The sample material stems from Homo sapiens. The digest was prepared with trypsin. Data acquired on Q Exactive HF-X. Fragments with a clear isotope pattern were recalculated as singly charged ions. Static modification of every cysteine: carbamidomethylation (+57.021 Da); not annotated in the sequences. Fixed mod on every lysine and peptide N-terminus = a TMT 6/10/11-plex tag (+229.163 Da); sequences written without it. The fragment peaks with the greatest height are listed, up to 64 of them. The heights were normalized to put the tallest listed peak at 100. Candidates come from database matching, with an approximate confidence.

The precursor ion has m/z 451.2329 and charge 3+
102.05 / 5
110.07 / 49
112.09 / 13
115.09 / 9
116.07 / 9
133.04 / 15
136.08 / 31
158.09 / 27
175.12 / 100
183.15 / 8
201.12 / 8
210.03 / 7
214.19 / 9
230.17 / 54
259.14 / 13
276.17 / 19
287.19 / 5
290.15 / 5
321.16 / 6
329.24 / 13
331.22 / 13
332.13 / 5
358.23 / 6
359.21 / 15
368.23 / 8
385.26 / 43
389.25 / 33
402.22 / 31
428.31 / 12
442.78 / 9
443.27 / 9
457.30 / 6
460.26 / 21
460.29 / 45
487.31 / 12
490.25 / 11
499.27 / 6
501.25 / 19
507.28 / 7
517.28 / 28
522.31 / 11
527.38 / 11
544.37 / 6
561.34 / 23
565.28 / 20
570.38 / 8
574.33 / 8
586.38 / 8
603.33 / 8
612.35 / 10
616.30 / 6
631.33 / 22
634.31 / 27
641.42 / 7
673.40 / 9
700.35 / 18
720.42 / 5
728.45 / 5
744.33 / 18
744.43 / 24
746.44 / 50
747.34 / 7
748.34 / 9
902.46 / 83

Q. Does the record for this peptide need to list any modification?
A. No modifications to list.

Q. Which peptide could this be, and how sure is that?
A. TEGNCTALTR - confident, 99%

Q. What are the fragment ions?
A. 175.12 = y1, 276.17 = y2, 389.25 = y3, 460.29 = y4, 561.34 = y5, 331.22 = b1, 460.26 = b2, 517.28 = b3, 631.33 = b4, 158.09 = y1-NH3, 259.14 = y2-NH3, 499.27 = b3-H2O, 603.33 = a4, 102.05 = E immonium, 112.09 = R-NH3 immonium, 133.04 = C(cam) immonium, 230.17 = cleaved tag

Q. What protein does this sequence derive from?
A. Cornulin (CRNN, Q9UBG3), residues 21 to 30.

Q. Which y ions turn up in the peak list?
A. y1, y2, y3, y4 and y5.